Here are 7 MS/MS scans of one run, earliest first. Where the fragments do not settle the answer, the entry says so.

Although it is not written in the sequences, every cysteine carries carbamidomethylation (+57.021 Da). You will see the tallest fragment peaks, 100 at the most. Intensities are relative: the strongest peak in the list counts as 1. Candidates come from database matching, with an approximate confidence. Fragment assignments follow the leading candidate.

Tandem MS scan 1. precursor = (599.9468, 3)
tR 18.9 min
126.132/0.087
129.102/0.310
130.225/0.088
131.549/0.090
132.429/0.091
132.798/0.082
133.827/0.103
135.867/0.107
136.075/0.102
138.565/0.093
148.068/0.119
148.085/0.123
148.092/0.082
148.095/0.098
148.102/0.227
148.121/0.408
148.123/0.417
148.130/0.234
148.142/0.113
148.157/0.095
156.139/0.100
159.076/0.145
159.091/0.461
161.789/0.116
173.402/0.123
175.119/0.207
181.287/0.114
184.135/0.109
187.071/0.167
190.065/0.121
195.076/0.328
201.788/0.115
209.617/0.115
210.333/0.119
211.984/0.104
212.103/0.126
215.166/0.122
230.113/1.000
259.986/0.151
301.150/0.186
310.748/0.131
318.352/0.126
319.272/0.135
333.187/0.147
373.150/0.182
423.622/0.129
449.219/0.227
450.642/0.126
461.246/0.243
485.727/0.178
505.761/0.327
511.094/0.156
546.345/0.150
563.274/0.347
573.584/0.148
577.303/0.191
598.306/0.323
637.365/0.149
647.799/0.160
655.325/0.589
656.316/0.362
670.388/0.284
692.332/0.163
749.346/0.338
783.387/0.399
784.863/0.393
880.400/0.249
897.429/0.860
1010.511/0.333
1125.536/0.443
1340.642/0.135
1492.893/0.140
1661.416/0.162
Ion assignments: y1 +R (175.119) | y3 +SA (333.187) | y4 +Q (461.246) | y5 +H (598.306) | y6 +G (655.325) | y7 +Q (783.387) | y8 +N (897.429) | y8²⁺ (449.219) | y9 +I (1010.511) | y9²⁺ (505.761) | y10 +D (1125.536) | y10²⁺ (563.274) | y11²⁺ +W (656.316) | y13²⁺ +DA (749.346) | y14²⁺ +A (784.863) | b2 +TQ (230.113) | b3 +A (301.150) | y8-NH3 (880.400) | y11-NH3²⁺ (647.799) | b2-H2O (212.103) | internal SA (159.076) | internal AD (187.071) | internal DAW (373.150) | immonium W (159.091)
Putative peptide: TQADAWDINQGHQSAR
ID confidence: 99%
Alternatives: none close
Theoretical neutral mass: 1796.8190 Da | Bonds covered: 12 of 15 | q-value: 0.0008 | Organism: Escherichia coli

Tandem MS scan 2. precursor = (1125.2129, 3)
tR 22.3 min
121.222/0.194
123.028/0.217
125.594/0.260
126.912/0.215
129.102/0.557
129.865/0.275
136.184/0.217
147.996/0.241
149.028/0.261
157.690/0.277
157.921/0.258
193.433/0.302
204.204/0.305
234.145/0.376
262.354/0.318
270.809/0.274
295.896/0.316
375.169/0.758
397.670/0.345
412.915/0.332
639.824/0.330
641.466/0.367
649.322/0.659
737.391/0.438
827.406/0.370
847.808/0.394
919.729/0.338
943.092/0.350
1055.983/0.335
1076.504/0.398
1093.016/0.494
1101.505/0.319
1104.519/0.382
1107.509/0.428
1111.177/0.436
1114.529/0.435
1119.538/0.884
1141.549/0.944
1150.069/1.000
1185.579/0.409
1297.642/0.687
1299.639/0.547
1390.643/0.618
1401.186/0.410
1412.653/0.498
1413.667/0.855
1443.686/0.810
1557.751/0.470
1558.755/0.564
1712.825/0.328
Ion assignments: y2 +SK (234.145) | y6 (737.391) | y10 (1141.549) | y12 +GV (1297.642) | y12²⁺ (649.322) | y13 +D (1412.653) | y16²⁺ +GAI (827.406) | y22²⁺ (1093.016) | y26²⁺ (1299.639) | y29²⁺ +SSN (1443.686) | y31²⁺ +DL (1557.751) | b3 +MKD (375.169) | b10 (1076.504) | y1-H2O (129.102) | parent-NH3³⁺ (1119.538) | y13 isotope (1413.667)
Putative peptide: MKDLSSNTQALTGTNTGGAIDGVSTTDRSPYSK
ID confidence: 90%
Alternatives: none close
Theoretical neutral mass: 3372.6103 Da | Bonds covered: 12 of 32 | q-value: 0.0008 | Organism: Escherichia coli

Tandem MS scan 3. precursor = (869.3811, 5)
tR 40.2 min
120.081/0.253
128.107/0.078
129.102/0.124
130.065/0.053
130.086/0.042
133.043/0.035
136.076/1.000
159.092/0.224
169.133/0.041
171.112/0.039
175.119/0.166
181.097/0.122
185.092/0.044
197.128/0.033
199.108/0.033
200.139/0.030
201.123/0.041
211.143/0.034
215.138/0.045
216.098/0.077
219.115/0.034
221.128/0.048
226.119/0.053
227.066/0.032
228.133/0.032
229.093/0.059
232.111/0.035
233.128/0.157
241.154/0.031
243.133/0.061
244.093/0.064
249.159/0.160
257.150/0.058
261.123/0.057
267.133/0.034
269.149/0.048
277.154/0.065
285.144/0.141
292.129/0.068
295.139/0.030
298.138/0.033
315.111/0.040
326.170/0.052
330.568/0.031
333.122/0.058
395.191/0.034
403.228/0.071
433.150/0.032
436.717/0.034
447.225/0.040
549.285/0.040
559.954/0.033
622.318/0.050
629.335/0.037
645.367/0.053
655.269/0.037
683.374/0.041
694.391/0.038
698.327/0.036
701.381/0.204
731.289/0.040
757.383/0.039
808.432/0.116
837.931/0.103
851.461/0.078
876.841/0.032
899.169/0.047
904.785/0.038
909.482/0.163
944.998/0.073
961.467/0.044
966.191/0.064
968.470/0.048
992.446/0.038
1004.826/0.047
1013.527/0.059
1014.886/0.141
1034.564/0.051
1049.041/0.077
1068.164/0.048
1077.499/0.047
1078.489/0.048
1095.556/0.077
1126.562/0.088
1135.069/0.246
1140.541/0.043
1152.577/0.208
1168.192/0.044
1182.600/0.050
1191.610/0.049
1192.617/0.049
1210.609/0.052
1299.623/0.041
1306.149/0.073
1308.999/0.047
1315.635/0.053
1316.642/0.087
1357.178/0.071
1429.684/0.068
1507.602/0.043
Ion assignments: y1 +R (175.119) | y3 +LD (403.228) | y5 +NK (645.367) | y6 +Y (808.432) | y7 +T (909.482) | y8 +W (1095.556) | y9 +G (1152.577) | y10 +Y (1315.635) | y11 +N (1429.684) | y17²⁺ (1078.489) | b2 +YL (277.154) | a2 (249.159) | immonium F (120.081) | immonium Y (136.076) | immonium W (159.092)
Putative peptide: YLYSMGEHPSTSDQDNSFKTDDFTFNYGWTYNKLDR
ID confidence: 90%
Alternatives: none close
Theoretical neutral mass: 4341.8862 Da | Bonds covered: 11 of 35 | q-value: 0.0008 | Organism: Escherichia coli

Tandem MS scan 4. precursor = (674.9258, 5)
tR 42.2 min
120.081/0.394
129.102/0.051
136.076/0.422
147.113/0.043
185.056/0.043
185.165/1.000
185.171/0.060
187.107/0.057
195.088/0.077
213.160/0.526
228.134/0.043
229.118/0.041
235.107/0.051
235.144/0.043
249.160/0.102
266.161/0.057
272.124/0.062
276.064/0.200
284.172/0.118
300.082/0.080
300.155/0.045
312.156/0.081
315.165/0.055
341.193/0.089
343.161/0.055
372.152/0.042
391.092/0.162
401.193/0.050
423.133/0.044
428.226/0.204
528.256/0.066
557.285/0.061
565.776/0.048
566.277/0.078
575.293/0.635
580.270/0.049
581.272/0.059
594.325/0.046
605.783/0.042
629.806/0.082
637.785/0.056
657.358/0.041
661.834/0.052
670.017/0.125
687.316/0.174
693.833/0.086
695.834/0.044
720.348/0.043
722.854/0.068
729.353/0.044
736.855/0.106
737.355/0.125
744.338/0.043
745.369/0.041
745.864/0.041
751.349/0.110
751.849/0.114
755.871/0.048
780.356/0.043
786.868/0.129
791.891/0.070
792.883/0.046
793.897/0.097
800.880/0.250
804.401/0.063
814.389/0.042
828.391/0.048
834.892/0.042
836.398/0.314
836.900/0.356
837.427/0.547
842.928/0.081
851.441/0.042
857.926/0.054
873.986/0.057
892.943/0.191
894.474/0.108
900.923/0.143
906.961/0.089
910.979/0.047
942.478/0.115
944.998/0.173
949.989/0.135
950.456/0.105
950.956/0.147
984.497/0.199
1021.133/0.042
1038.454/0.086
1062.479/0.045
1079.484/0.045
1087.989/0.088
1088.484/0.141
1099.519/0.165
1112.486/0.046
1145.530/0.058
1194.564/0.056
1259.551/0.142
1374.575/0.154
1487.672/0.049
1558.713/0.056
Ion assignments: y1 +K (147.113) | y2 +H (284.172) | y3 +G (341.193) | y4 +S (428.226) | y5 +F (575.293) | y7 +YV (837.427) | y8 +F (984.497) | y9 +D (1099.519) | y10 +C (1259.551) | y11 +D (1374.575) | y12 +L (1487.672) | y12²⁺ (744.338) | y13 +A (1558.713) | b2 +VL (213.160) | b16²⁺ (842.928) | b17²⁺ +Q (906.961) | b18²⁺ +A (942.478) | y1-H2O (129.102) | y2-H2O (266.161) | y5-H2O (557.285) | a2 (185.165) | internal GH (195.088) | internal VQ (228.134) | internal LD (229.118) | internal FS (235.107) | internal VDG (272.124) | internal DC (276.064) | internal ALD (300.155) | internal PVD (312.156) | internal DVQ (343.161) | internal DGAQ (372.152) | internal DCD (391.092) | internal CDF (423.133) | immonium F (120.081) | immonium Y (136.076)
Putative peptide: VLVDGAQAVM[+15.9949]HHPVDVQALDCDFYVFSGHK
ID confidence: 90%
Alternatives: none close
Theoretical neutral mass: 3369.5911 Da | Bonds covered: 14 of 29 | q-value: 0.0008 | Organism: Escherichia coli

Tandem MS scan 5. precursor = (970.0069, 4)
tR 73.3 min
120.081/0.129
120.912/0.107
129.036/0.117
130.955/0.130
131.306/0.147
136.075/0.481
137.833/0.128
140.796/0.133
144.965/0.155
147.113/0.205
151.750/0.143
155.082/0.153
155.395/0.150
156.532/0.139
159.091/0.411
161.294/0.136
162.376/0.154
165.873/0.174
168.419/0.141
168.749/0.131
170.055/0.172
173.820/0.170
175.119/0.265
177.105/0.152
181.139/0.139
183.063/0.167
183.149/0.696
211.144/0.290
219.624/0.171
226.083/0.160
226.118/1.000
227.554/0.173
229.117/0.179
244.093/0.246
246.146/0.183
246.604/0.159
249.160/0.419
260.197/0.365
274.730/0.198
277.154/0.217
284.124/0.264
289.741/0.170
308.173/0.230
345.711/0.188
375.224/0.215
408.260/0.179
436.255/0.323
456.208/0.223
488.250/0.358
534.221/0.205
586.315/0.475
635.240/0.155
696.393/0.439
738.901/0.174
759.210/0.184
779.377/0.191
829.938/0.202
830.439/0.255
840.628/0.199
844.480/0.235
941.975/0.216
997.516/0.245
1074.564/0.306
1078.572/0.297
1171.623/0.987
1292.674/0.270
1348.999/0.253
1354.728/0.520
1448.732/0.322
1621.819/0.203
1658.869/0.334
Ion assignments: y1 +K (147.113) | y2 +L (260.197) | y3 +D (375.224) | y7 (844.480) | y9 +TE (1074.564) | y10 +P (1171.623) | y10²⁺ (586.315) | y12 +YN (1448.732) | y14 +PI (1658.869) | y14²⁺ (829.938) | b2 +YI (277.154) | b12 (1354.728) | b17²⁺ (997.516) | a2 (249.160) | internal GPE (284.124) | internal PLPQ (436.255) | internal PTEQ (456.208) | internal PIYN (488.250) | internal PKEDLI (696.393) | immonium Y (136.075) | immonium W (159.091) | y14²⁺ isotope (830.439)
Putative peptide: YIGPEVPKEDLIWQDPLPQPIYNPTEQDIIDLK
ID confidence: 90%
Alternatives: none close
Theoretical neutral mass: 3875.9873 Da | Bonds covered: 11 of 32 | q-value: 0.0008 | Organism: Escherichia coli

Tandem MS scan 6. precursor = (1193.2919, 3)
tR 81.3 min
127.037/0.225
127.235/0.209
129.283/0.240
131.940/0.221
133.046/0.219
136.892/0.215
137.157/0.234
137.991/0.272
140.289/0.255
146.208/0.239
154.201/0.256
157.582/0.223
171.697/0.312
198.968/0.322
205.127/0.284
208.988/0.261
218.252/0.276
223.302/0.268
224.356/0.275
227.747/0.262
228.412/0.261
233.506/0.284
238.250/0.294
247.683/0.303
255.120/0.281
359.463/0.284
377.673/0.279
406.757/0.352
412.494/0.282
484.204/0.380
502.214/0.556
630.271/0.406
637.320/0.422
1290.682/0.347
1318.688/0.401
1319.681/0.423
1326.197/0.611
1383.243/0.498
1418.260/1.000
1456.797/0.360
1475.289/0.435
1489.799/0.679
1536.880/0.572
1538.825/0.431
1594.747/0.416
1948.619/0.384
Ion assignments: y5 (637.320) | y12 (1319.681) | y14 +GL (1489.799) | y24²⁺ (1290.682) | y25²⁺ +A (1326.197) | y27²⁺ +AL (1418.260) | y29²⁺ +QI (1538.825) | b5 (502.214) | b6 +Q (630.271) | b5-H2O (484.204)
Putative peptide: SLDDAQIALAVINTTYASQIGLTPAKDGIFVEDK
ID confidence: 60%
Alternatives: none close

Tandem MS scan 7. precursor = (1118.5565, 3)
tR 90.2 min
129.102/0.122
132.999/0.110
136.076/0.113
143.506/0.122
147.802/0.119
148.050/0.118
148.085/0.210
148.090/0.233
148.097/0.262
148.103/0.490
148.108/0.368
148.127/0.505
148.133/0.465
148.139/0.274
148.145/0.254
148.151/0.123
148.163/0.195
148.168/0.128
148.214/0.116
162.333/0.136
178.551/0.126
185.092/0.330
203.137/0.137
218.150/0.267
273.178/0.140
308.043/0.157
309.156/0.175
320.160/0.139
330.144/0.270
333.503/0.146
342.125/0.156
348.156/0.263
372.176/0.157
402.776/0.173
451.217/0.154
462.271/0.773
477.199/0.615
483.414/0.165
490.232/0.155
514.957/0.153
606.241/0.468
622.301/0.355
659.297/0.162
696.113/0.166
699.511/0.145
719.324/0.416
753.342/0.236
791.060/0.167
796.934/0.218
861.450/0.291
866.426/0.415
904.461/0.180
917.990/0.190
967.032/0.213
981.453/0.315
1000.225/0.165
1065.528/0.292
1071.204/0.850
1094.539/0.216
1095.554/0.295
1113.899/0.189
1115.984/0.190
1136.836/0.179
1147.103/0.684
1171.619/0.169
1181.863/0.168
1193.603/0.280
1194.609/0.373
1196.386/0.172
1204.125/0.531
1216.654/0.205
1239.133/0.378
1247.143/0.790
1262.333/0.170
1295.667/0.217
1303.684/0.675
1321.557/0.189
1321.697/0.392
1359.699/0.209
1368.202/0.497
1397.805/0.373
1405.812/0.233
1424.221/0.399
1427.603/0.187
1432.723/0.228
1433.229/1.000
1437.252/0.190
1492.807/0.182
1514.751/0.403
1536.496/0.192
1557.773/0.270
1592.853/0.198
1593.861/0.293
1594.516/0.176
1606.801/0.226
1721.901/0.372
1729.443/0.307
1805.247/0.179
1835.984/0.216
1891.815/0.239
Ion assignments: y2 +AK (218.150) | y4 +PF (462.271) | y5 +C (622.301) | y6 +M (753.342) | y7 +L (866.426) | y8 +D (981.453) | y9 +I (1094.539) | y10 +V (1193.603) | y11 +K (1321.697) | y14 +TGI (1592.853) | y14²⁺ (796.934) | y15 +E (1721.901) | y15²⁺ (861.450) | y16²⁺ +L (917.990) | y22²⁺ (1247.143) | y23²⁺ +L (1303.684) | y24²⁺ +E (1368.202) | y25²⁺ +E (1432.723) | y27²⁺ +SY (1557.773) | y28³⁺ +P (1071.204) | b5 (490.232) | y1-H2O (129.102) | y21-H2O²⁺ (1194.609) | y24-NH3²⁺ (1359.699) | y25-NH3²⁺ (1424.221) | b4-H2O (309.156) | internal PSY-H2O (330.144) | internal PSY (348.156) | internal EEL (372.176) | internal PSYE (477.199) | internal PSYEE (606.241) | internal PSYEEL (719.324) | immonium Y (136.076) | y14 isotope (1593.861)
Putative peptide: AAPSYEELSNSQELLETGIKVIDLMCPFAK
ID confidence: 99%
Alternatives: none close
Theoretical neutral mass: 3352.6571 Da | Bonds covered: 18 of 29 | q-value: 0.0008 | Organism: Escherichia coli

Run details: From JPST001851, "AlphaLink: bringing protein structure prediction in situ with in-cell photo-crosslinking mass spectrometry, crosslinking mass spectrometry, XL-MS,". The material is from Escherichia coli. The sample: run type: fraction series; strain: K12; material: cells; treatment: photo-leucine labelling and in-cell UV crosslinking; dose: 0.75 mM photo-leucine; time: 22 h growth; medium: M9 minimal medium with 0.2% glucose; extract: membrane fraction, crosslinked peptides enriched by SCX and SEC; fraction: SCX20_SEC6. enzyme=trypsin. These spectra were measured on Orbitrap Fusion Lumos.